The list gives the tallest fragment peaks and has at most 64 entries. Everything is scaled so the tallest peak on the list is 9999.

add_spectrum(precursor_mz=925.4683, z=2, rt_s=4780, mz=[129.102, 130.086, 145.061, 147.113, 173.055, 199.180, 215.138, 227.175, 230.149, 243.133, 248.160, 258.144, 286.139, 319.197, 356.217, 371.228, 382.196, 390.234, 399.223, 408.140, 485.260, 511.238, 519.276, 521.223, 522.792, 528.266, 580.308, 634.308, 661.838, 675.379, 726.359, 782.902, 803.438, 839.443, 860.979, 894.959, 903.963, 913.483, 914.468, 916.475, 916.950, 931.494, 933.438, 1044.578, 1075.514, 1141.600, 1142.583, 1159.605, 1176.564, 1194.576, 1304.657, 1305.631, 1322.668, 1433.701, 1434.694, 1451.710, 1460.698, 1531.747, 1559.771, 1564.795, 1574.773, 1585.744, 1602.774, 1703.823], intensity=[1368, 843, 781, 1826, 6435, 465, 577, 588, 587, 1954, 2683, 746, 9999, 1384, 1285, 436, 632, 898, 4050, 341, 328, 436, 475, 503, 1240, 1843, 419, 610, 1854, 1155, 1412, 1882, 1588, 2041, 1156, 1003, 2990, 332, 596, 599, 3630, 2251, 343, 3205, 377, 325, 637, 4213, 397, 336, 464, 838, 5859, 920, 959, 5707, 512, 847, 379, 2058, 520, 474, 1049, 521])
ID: [Carbamyl]-ELLEYDLQQREAATK
Assignment confidence: fairly confident
Formula: C79H128N22O29
Error: +0.2 ppm
Explained intensity: 90%
Backbone bonds with an ion: 14 of 14
Observed mass: 1848.922 Da
Peak annotations:
ion	m/z
y1	147.113
y2	248.160
y3	319.197
y4	390.234
y5	519.276
y6	675.379
y7	803.438
y8	931.494
y9	1044.578
y9(2+)	522.792
y10	1159.605
y10(2+)	580.308
y11	1322.668
y11(2+)	661.838
y12	1451.710
y12(2+)	726.359
y13	1564.795
y13(2+)	782.902
y14(2+)	839.443
b1	173.055
b2	286.139
b3	399.223
b4	528.266
b11	1460.698
b12	1531.747
b13	1602.774
b14	1703.823
y1-H2O	129.102
y1-NH3	130.086
y2-H2O	230.149
y8-H2O	913.483
y8-NH3	914.468
y10-H2O	1141.600
y10-NH3	1142.583
y11-H2O	1304.657
y11-NH3	1305.631
y12-H2O	1433.701
y12-NH3	1434.694
b13-NH3	1585.744
a1	145.061
a2	258.144
a3	371.228
a13	1574.773
p-NH3(2+)	916.950
internal-LL-CO	199.180
internal-LE-CO	215.138
internal-LL	227.175
internal-LE	243.133
internal-LLE	356.217
internal-EYD	408.140
internal-LEYD	521.223

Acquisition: Proteins were digested with trypsin. Instrument: Orbitrap Exploris 480; fragmentation: HCD.